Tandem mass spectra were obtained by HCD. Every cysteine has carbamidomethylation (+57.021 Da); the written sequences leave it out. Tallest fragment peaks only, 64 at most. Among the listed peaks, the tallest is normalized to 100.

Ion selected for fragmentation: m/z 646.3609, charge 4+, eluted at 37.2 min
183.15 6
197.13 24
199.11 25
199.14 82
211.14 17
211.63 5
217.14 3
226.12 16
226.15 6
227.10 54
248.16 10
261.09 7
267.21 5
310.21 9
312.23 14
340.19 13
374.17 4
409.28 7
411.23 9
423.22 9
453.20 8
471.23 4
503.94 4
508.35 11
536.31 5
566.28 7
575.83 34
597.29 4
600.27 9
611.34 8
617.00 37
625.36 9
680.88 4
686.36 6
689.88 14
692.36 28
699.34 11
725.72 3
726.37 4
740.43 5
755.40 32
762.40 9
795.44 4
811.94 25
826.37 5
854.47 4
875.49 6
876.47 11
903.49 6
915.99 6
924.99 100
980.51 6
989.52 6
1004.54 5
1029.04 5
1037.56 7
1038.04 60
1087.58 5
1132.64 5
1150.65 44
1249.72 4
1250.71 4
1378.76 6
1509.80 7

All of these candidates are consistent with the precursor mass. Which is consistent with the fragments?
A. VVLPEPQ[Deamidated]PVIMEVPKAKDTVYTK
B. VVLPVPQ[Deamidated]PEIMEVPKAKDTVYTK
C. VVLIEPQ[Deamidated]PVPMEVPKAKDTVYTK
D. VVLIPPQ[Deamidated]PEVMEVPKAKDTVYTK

Choose B, VVLPVPQ[Deamidated]PEIMEVPKAKDTVYTK. Ion matches (b and y): 20 for A, 27 for B, 17 for C and 17 for D.

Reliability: 99%
Fragment matches: {"y2+": 248.16, "y3+": 411.23, "y5+": 611.34, "y6+": 726.37, "y7+": 854.47, "y10+": 1150.65, "y10++": 575.83, "y11+": 1249.72, "y11++": 625.36, "y12+": 1378.76, "y12++": 689.88, "y13+": 1509.80, "y13++": 755.40, "y13+++": 503.94, "y14++": 811.94, "y15++": 876.47, "y16++": 924.99, "y16+++": 617.00, "y17++": 989.52, "y18++": 1038.04, "y18+++": 692.36, "y19++": 1087.58, "y21+++": 795.44, "b2+": 199.14, "b3+": 312.23, "b4+": 409.28, "b5+": 508.35, "y10-H2O+": 1132.64, "y12-H2O++": 680.88, "y16-H2O++": 915.99, "y17-H2O++": 980.51, "y18-H2O++": 1029.04, "internal LP-CO": 183.15, "internal PV": 197.13, "internal PQ[Deamidated]-CO": 199.11, "internal LP": 211.14, "internal PK": 226.15, "internal PQ[Deamidated]": 227.10, "internal ME": 261.09, "internal VLP": 310.21, "internal PEI": 340.19, "internal EIM": 374.17, "internal PVPQ[Deamidated]": 423.22, "internal PQ[Deamidated]PE": 453.20, "internal PEIM": 471.23, "internal PQ[Deamidated]PEI": 566.28, "internal PEIME": 600.27, "internal PEIMEV": 699.34, "y11+ isotope": 1250.71}